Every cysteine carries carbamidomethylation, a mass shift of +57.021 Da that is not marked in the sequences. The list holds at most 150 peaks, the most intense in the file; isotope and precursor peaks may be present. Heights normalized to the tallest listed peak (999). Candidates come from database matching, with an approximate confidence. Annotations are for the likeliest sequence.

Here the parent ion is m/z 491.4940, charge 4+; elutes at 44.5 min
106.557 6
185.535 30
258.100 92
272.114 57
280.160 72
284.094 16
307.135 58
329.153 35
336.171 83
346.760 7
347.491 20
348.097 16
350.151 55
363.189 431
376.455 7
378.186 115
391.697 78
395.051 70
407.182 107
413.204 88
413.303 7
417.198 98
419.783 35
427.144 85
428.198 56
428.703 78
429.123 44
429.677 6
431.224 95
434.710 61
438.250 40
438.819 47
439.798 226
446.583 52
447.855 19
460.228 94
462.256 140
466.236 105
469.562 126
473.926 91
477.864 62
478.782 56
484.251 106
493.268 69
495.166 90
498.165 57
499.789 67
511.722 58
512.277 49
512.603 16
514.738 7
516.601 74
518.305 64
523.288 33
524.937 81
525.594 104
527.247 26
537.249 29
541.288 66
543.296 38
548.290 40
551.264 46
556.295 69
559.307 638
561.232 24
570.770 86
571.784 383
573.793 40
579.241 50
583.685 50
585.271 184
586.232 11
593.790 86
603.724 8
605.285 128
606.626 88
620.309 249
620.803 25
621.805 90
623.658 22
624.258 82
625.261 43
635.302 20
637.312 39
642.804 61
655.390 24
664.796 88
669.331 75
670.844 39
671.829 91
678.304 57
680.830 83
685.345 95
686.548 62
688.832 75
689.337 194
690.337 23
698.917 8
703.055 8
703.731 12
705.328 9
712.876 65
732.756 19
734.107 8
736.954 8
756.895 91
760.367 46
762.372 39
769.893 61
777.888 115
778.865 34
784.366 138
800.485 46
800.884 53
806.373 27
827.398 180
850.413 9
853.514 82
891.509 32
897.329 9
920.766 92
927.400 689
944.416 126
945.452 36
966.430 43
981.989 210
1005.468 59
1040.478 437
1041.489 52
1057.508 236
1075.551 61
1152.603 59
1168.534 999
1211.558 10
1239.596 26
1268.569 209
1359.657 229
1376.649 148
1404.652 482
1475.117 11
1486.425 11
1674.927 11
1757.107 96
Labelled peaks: nothing assigned
Call: none found

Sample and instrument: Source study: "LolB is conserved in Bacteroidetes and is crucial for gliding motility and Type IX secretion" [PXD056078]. The sample was prepared from Flavobacterium johnsoniae. Digest: trypsin. For these measurements the instrument was timsTOF Pro.